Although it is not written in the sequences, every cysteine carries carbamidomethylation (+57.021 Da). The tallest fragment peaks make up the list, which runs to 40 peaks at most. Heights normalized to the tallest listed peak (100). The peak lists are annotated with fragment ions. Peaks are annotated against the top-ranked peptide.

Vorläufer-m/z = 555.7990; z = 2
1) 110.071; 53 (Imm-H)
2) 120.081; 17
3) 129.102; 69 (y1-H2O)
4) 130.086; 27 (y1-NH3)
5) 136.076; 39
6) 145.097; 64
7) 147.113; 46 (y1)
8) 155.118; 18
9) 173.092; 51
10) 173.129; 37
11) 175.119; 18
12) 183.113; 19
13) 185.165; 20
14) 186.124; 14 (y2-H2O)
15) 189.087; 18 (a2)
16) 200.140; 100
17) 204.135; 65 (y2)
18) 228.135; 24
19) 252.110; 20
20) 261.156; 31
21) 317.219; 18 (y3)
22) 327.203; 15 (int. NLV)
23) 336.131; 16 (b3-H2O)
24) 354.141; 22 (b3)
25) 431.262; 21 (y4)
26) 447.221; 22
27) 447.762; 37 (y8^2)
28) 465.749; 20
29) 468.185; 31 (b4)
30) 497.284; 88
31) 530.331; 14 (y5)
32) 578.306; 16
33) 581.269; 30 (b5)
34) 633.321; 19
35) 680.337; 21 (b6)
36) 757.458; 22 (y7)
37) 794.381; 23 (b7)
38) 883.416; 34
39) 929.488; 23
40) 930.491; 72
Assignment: SEHNLVNIGK (0.50); SEHNLVNLGK (0.50)
Mass alone cannot separate the I and L versions.
Observed mass: 1109.583 Da

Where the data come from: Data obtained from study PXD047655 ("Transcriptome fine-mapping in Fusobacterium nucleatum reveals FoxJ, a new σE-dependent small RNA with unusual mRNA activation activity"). The origin of the sample is Fusobacterium nucleatum subsp. nucleatum ATCC 23726. Sample conditions: strain: ATCC 23726; material: cells; genome: NZ_CP028109.1. The proteins underwent trypsin digestion. Acquisition: HCD on Orbitrap Fusion.